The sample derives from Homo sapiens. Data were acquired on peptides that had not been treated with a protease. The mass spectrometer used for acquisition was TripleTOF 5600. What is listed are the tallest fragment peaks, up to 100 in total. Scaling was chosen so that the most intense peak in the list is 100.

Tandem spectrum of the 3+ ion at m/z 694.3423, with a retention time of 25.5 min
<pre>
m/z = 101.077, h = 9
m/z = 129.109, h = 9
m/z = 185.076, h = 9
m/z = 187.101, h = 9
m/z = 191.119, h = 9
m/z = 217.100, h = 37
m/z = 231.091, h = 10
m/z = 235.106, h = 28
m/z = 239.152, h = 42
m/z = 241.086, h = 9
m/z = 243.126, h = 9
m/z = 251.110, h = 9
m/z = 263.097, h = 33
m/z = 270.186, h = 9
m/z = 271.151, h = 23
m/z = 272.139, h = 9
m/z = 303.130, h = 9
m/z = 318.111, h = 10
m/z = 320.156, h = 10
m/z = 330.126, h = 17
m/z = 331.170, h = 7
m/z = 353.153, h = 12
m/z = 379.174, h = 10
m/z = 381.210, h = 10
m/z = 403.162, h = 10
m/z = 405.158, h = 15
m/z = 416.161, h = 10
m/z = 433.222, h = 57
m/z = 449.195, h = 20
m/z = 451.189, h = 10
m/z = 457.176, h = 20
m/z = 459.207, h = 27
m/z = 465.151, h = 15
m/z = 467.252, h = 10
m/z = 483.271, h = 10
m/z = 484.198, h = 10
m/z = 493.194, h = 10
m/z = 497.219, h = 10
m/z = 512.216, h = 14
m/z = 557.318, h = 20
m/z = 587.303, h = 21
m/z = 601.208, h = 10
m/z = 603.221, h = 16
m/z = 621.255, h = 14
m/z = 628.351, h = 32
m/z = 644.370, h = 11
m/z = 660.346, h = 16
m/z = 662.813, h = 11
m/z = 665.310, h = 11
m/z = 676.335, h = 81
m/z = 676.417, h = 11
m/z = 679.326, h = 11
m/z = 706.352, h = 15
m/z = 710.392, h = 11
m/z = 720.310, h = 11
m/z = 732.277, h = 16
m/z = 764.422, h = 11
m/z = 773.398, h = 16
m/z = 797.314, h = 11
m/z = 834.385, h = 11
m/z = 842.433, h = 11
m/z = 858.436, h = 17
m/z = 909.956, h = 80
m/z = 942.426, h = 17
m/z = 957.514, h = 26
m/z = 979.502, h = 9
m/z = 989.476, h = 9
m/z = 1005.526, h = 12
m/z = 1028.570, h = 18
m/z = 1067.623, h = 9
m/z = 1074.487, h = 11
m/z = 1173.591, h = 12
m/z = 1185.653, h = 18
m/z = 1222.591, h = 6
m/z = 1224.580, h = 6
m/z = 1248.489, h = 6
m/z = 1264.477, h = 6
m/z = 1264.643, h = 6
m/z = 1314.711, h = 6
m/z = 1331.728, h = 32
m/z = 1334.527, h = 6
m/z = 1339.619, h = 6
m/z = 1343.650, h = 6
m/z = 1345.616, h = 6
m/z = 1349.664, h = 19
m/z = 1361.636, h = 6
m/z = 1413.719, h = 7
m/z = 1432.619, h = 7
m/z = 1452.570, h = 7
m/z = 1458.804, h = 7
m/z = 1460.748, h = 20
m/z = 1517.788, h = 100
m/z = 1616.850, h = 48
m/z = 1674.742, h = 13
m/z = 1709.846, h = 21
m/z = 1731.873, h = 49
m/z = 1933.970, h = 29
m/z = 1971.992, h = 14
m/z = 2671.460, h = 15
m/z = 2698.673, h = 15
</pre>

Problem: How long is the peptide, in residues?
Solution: 19 amino acid residues.

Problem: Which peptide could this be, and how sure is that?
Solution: FDSDVGEFRAVTELGRPDA 99%

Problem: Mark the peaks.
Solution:
mz,ion
235.106,a2
263.097,b2
433.222,int. EFR
465.151,b4
603.221,b6-H2O
621.255,b6
628.351,y6
662.813,b12²⁺
732.277,b7-H2O
858.436,y8
909.956,y17²⁺
957.514,y9
1028.570,y10
1314.711,y12-NH3
1331.728,y12
1460.748,y13
1517.788,y14
1616.850,y15
1731.873,y16
1933.970,y18